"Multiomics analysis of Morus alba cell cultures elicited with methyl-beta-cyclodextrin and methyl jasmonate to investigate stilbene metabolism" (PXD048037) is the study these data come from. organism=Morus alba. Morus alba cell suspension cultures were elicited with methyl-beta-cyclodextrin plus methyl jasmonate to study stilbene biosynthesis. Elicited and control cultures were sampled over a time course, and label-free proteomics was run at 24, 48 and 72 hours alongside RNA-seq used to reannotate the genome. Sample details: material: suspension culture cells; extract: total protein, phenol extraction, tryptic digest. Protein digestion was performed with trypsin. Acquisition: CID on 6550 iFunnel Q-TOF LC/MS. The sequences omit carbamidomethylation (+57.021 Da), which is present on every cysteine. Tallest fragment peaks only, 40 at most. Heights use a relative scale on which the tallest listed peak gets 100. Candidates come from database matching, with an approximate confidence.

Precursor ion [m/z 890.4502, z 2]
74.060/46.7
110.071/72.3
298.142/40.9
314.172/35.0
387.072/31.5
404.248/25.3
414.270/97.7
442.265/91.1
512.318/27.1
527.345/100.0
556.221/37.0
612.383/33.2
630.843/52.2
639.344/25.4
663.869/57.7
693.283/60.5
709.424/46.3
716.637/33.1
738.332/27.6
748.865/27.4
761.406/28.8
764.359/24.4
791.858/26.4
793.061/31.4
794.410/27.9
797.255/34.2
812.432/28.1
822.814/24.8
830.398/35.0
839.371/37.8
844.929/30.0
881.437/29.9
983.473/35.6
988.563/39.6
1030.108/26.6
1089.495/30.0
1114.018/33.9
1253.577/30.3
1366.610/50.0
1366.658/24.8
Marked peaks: {"414.270": "y4", "527.345": "y5", "988.563": "y9", "761.406": "y14^2", "556.221": "b5", "693.283": "b6", "1366.610": "b12", "639.344": "y12-18^2", "881.437": "precursor-18^2", "74.060": "immonium T", "110.071": "immonium H"}
Candidate sequences:
- [Formyl]-ETPEAHVFQADLPGLK | 35%
- other | 65%
Measured neutral mass: 1778.886 Da